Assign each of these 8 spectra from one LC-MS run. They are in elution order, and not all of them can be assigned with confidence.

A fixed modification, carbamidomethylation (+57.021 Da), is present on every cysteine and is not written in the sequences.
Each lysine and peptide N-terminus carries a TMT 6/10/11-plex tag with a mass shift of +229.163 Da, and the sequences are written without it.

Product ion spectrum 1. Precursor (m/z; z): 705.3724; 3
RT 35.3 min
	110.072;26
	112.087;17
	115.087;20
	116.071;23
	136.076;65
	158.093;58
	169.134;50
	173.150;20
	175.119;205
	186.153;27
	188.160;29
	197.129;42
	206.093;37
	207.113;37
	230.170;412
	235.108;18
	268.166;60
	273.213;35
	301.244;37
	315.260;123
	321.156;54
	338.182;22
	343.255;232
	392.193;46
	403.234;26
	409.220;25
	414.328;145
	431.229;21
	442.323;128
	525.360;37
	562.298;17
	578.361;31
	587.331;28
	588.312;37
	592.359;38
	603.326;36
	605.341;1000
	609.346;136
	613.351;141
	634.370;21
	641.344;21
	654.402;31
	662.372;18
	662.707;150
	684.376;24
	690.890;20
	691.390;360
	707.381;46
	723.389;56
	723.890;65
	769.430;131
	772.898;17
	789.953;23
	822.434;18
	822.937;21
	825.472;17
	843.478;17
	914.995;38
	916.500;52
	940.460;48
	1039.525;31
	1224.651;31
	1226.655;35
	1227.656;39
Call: LVM[Oxidation]EDGKM[Oxidation]DPVAYR
Chance of being right: 99%
Modifications: oxidation on M3 and oxidation on M8; Elemental formula: C86[13C]8H154N20[15N]2O28S2; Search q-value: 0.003; From protein: Glutamine--tRNA ligase (Qars1, Q8BML9); Protein positions: 406-419; Residues the ladder does not order: M3-D5, K7-D9, P10-V11
Peak identities: imm. R-NH3 (112.09) | imm. Y (136.08) | y1-NH3+ (158.09) | internal PV-CO (169.13) | y1+ (175.12) | internal PV (197.13) | internal AY-CO (207.11) | whole tag (230.17) | internal AY (235.11) | internal PVA (268.17) | a1+ (315.26) | y2-NH3+ (321.16) | y2+ (338.18) | b1+ (343.26) | y3-NH3+ (392.19) | y3+ (409.22) | a2+ (414.33) | internal PVAY (431.23) | b2+ (442.32) | b3-CH4SO+ (525.36) | y5-NH3+ (588.31) | y5+ (605.34) | y9-CH4SO++ (609.35) | y9++ (641.34) | b4-CH4SO+ (654.40) | b5-CH4SO+ (769.43) | y8+ (1224.65)

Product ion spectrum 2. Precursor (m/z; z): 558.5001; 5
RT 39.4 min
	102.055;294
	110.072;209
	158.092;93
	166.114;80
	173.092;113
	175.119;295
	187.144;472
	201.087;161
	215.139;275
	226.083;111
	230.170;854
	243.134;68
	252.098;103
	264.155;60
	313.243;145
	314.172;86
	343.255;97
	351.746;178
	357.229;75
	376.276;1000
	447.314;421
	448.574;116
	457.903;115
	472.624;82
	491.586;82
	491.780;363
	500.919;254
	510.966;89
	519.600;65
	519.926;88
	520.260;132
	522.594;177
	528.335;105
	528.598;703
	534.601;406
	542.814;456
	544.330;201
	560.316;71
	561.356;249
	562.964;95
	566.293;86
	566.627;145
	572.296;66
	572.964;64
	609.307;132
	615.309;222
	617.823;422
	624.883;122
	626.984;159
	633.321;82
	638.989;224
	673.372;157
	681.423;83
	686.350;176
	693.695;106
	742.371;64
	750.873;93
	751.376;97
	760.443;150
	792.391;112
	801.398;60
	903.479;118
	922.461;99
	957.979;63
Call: IVDRPGDHDHETLEAIAENAK
Chance of being right: 99%
Modifications: only the fixed ones; Elemental formula: C114[13C]8H196N32[15N]2O40; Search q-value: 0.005; From protein: CCA tRNA nucleotidyltransferase 1, mitochondrial (Trnt1, Q8K1J6); Protein positions: 208-228; Residues the ladder does not order: V2-R4, P5-D7, H8-D9, I16-E18
Peak identities: imm. E (102.06) | imm. H (110.07) | internal EA-CO (173.09) | internal TL-CO (187.14) | internal EA (201.09) | internal TL (215.14) | whole tag (230.17) | internal LE (243.13) | internal LEA (314.17) | b1+ (343.26) | b4++ (357.23) | y1+ (376.28) | y2+ (447.31) | b10+++ (457.90) | b7++ (491.78) | b11+++ (500.92) | b12+++ (534.60) | y3-NH3+ (544.33) | y3+ (561.36) | b13+++ (572.30) | b9-NH3++ (609.31) | b14+++ (615.31) | b9++ (617.82) | b15+++ (638.99) | y4-NH3+ (673.37) | b10++ (686.35) | b11++ (750.87) | b11++ M+1 (751.38) | b12-H2O++ (792.39) | b12++ (801.40) | b14++ (922.46) | b15++ (957.98)

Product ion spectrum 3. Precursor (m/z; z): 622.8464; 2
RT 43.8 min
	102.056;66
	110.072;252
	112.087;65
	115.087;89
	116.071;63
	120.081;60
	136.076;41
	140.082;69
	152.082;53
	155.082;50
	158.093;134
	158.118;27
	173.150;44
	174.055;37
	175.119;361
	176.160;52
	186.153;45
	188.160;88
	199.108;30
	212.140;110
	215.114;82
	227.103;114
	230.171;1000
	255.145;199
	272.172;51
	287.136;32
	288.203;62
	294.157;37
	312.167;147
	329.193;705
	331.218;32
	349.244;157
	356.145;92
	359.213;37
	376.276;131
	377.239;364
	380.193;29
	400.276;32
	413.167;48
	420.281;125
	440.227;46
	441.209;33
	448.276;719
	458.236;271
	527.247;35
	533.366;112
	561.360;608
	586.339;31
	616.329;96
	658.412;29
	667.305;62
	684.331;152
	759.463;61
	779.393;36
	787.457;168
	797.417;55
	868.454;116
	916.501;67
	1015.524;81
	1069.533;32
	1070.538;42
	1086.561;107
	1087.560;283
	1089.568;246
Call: FALPEEGPR
Chance of being right: 99%
Modifications: only the fixed ones; Elemental formula: C54[13C]4H90N13[15N]O16; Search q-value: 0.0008; From protein: Next to BRCA1 gene 1 protein (Nbr1, P97432); Protein positions: 704-712; Residues the ladder does not order: none
Peak identities: imm. E (102.06) | imm. R-NH3 (112.09) | imm. F (120.08) | internal GP (155.08) | y1-NH3+ (158.09) | y1+ (175.12) | internal PE-CO (199.11) | internal PE (227.10) | whole tag (230.17) | y2-NH3+ (255.15) | y2+ (272.17) | y3-NH3+ (312.17) | y3+ (329.19) | a1+ (349.24) | internal PEE (356.15) | b1+ (377.24) | internal PEEG (413.17) | a2+ (420.28) | y4-H2O+ (440.23) | y4-NH3+ (441.21) | b2+ (448.28) | y4+ (458.24) | a3+ (533.37) | b3+ (561.36) | b4+ (658.41) | y6-NH3+ (667.31) | y6+ (684.33) | a5+ (759.46) | b5+ (787.46) | y7+ (797.42) | y8+ (868.45) | b6+ (916.50)

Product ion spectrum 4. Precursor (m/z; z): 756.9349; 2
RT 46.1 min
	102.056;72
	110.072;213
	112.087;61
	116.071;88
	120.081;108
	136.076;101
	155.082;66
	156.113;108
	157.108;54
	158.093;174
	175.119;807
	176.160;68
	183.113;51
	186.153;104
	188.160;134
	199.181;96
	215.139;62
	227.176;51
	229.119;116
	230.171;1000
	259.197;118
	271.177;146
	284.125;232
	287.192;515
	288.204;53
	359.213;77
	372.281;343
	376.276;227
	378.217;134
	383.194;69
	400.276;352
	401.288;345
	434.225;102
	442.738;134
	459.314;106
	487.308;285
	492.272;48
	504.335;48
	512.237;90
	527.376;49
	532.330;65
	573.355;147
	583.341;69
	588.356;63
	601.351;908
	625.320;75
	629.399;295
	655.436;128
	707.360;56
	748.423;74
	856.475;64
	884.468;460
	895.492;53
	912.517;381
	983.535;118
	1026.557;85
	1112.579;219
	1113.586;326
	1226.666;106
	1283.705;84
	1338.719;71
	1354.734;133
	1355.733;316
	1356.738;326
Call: GLSNPGEVEILR
Chance of being right: 99%
Modifications: only the fixed ones; Elemental formula: C63[13C]4H114N17[15N]O21; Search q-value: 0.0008; From protein: Retinoic acid receptor RXR-beta (Rxrb, P28704); Protein positions: 440-451; Residues the ladder does not order: P5-E7
Peak identities: imm. E (102.06) | imm. R-NH3 (112.09) | internal PG (155.08) | y1-H2O+ (157.11) | y1-NH3+ (158.09) | y1+ (175.12) | internal IL-CO (199.18) | internal IL (227.18) | internal EV (229.12) | whole tag (230.17) | a1+ (259.20) | y2-NH3+ (271.18) | internal PGE (284.13) | b1+ (287.19) | y2+ (288.20) | a2+ (372.28) | internal PGEV (383.19) | b2+ (400.28) | y3+ (401.29) | a3+ (459.31) | b3+ (487.31) | internal PGEVE (512.24) | a4+ (573.36) | b4-H2O+ (583.34) | b4+ (601.35) | internal PGEVEI (625.32) | y5+ (629.40) | prec-NH3++ (748.42) | a7+ (856.48) | b7+ (884.47) | y8-NH3+ (895.49) | y8+ (912.52) | b8+ (983.54) | y9+ (1026.56) | b9+ (1112.58) | y10+ (1113.59) | y11+ (1226.67)

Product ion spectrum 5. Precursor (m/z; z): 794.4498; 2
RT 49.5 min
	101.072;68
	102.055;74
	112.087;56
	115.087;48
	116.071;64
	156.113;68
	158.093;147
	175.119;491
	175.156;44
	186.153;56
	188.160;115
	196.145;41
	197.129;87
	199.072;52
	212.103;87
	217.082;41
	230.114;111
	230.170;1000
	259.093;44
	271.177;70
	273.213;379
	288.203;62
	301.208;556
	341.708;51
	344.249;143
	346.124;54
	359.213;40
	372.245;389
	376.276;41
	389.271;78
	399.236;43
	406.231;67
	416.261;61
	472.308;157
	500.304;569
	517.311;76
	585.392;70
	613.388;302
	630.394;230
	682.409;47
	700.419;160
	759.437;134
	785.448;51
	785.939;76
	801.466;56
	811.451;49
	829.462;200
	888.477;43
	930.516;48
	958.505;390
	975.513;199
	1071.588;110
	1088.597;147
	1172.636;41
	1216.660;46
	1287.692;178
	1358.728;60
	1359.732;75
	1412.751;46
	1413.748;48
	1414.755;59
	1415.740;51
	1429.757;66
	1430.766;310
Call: AAQLSEELTQLR
Chance of being right: 99%
Modifications: only the fixed ones; Elemental formula: C65[13C]4H119N18[15N]O23; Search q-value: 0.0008; From protein: Syncoilin (Sync, Q9EPM5); Protein positions: 270-281; Residues the ladder does not order: none
Peak identities: imm. Q (101.07) | imm. E (102.06) | imm. R-NH3 (112.09) | y1-NH3+ (158.09) | y1+ (175.12) | internal SE-H2O (199.07) | internal TQ-H2O (212.10) | internal SE (217.08) | internal TQ (230.11) | whole tag (230.17) | internal EE (259.09) | y2-NH3+ (271.18) | a1+ (273.21) | y2+ (288.20) | b1+ (301.21) | a2+ (344.25) | internal SEE (346.12) | b2+ (372.25) | y3-NH3+ (399.24) | y3+ (416.26) | a3+ (472.31) | b3+ (500.30) | y4+ (517.31) | a4+ (585.39) | b4+ (613.39) | y5+ (630.39) | b5-H2O+ (682.41) | b5+ (700.42) | y6+ (759.44) | prec-H2O++ (785.45) | prec-NH3++ (785.94) | a6+ (801.47) | b6-H2O+ (811.45) | b6+ (829.46) | y7+ (888.48) | a7+ (930.52) | b7+ (958.51) | y8+ (975.51) | b8+ (1071.59) | y9+ (1088.60) | b9+ (1172.64) | y10+ (1216.66) | y11+ (1287.69)

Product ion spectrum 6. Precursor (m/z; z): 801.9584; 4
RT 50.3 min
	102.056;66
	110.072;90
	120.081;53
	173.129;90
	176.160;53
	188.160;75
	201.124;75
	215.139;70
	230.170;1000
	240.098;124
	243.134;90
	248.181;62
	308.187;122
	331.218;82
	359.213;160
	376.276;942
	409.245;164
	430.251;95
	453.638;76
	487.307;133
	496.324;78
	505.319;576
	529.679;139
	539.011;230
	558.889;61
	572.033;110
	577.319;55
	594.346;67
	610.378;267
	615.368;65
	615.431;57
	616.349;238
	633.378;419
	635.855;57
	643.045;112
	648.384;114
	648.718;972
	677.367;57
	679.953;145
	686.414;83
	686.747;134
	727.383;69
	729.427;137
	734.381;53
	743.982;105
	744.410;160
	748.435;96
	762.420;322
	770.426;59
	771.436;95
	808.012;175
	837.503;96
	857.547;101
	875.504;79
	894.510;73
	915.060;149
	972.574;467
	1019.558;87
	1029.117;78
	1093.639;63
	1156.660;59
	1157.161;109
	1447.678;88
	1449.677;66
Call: AKTKLEQQVDDLEGSLEQEK
Chance of being right: 99%
Modifications: only the fixed ones; Elemental formula: C128[13C]16H242N30[15N]4O46; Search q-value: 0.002; Residues the ladder does not order: A1-K4
Peak identities: imm. E (102.06) | internal SL-CO (173.13) | internal SL (201.12) | internal LE-CO (215.14) | whole tag (230.17) | internal LE (243.13) | y3-H2O++ (308.19) | y1+ (376.28) | b6+++ (453.64) | y2-H2O+ (487.31) | b7+++ (496.32) | y2+ (505.32) | b8+++ (539.01) | b4++ (558.89) | b9+++ (572.03) | b10+++ (610.38) | y3-H2O+ (615.37) | b5++ (615.43) | y3-NH3+ (616.35) | y3+ (633.38) | b11+++ (648.72) | b6++ (679.95) | b12+++ (686.41) | b12+++ M+1 (686.75) | b13+++ (729.43) | b7++ (743.98) | y4-H2O+ (744.41) | b14+++ (748.44) | y4+ (762.42) | b8++ (808.01) | b9++ (857.55) | y5+ (875.50) | b10++ (915.06) | b11++ (972.57) | y7+ (1019.56) | b12++ (1029.12) | b13++ (1093.64) | b15-H2O++ (1156.66) | b15-H2O++ M+1 (1157.16)

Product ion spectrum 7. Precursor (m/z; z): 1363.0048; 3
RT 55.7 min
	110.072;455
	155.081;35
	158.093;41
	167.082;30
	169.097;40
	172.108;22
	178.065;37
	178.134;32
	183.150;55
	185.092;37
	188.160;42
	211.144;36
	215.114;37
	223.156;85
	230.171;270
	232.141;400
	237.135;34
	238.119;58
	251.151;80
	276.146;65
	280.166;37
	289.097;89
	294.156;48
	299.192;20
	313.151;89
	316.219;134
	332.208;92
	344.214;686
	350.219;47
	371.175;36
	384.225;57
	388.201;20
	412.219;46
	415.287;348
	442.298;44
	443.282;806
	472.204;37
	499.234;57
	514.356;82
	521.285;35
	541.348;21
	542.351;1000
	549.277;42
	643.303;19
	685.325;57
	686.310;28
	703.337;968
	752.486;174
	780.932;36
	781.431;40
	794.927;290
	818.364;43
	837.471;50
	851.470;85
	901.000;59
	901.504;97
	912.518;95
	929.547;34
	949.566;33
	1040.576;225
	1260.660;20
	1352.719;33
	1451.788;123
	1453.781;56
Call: NVVPICQPSAGVHIVMPGYYSPENM[Oxidation]GLLDPATSDGR
Chance of being right: 45%
Alternative assignments: NVVPICQPSAGVHIVM[Oxidation]PGYYSPENMGLLDPATSDGR (prob. 45%)
From protein: Glycerol-3-phosphate dehydrogenase, mitochondrial (Gpd2, Q64521); Protein positions: 304-339
Peak identities (best match): imm. H (110.07) | internal PG (155.08) | y1-NH3+ (158.09) | internal PS-H2O (167.08) | internal PA (169.10) | internal PI-CO (183.15) | internal PS (185.09) | internal PI (211.14) | y2-NH3+ (215.11) | internal HI-CO (223.16) | whole tag (230.17) | y2+ (232.14) | internal VH (237.14) | internal HI (251.15) | internal CQ (289.10) | internal GVH (294.16) | internal QPS (313.15) | a1+ (316.22) | b1+ (344.21) | internal VHI (350.22) | internal PIC (371.18) | internal PSAGV (412.22) | a2+ (415.29) | b2+ (443.28) | internal PATSD (472.20) | internal PICQ (499.23) | a3+ (514.36) | b3+ (542.35) | internal PSAGVH (549.28) | y7-H2O+ (685.33) | y7-NH3+ (686.31) | y7+ (703.34) | b5+ (752.49) | b13++ (794.93) | y8+ (818.36) | b14++ (851.47) | b15++ (901.00) | b15++ M+1 (901.50) | b6+ (912.52) | b7+ (1040.58) | b11+ (1352.72) | b12+ (1451.79)

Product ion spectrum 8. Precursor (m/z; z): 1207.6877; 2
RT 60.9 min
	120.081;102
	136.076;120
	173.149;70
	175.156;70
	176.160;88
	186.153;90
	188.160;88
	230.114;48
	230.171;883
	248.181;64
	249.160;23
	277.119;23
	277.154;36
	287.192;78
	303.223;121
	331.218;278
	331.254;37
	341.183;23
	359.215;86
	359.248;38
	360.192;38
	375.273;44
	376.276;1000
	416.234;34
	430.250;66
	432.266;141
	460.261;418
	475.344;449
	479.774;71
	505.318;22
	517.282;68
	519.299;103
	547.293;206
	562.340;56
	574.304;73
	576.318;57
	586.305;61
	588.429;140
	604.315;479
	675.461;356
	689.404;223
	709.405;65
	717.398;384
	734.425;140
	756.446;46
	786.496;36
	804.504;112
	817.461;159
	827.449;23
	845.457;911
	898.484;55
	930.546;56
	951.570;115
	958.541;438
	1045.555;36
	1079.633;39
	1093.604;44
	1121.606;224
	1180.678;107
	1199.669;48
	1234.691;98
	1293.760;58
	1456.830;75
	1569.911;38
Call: TESGLQIYLTQFESLVK
Chance of being right: 99%
Modifications: only the fixed ones; Elemental formula: C105[13C]8H182N22[15N]2O33; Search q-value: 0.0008; From protein: Endothelial protein C receptor (Procr, Q64695); Protein positions: 81-97; Residues the ladder does not order: none
Peak identities: imm. F (120.08) | imm. Y (136.08) | internal TQ (230.11) | whole tag (230.17) | internal IY-CO (249.16) | internal FE (277.12) | internal IY (277.15) | a1+ (303.22) | b1+ (331.22) | y1-NH3+ (359.25) | y1+ (376.28) | a2+ (432.27) | b2+ (460.26) | y2+ (475.34) | a3+ (519.30) | b3+ (547.29) | a4+ (576.32) | b4-H2O+ (586.31) | y3+ (588.43) | b4+ (604.32) | y4+ (675.46) | a5+ (689.40) | b5+ (717.40) | y5-H2O+ (786.50) | y5+ (804.50) | a6+ (817.46) | b6-H2O+ (827.45) | b6+ (845.46) | a7+ (930.55) | y6+ (951.57) | b7+ (958.54) | y7+ (1079.63) | a8+ (1093.60) | b8+ (1121.61) | y8+ (1180.68) | b9+ (1234.69) | y9+ (1293.76) | y10+ (1456.83) | y11+ (1569.91)

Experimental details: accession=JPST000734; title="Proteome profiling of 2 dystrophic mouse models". Sample from Mus musculus. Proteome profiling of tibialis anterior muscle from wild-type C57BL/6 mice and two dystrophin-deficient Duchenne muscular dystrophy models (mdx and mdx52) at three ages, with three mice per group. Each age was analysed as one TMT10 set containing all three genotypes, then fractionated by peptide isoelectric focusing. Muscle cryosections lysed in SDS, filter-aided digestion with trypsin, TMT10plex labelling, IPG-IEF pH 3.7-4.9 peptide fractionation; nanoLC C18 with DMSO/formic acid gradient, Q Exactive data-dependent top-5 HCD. Conditions of this sample: strain: C57BL/6 background; material: tibialis anterior muscle; health: mixed: healthy and Duchenne muscular dystrophy models; time: 16 weeks of age; multiplexed genotypes: wild type, mdx, mdx52 (3 mice each); fraction: IEF fraction 50. Digestion: trypsin. Spectra were recorded on Q Exactive using HCD fragmentation.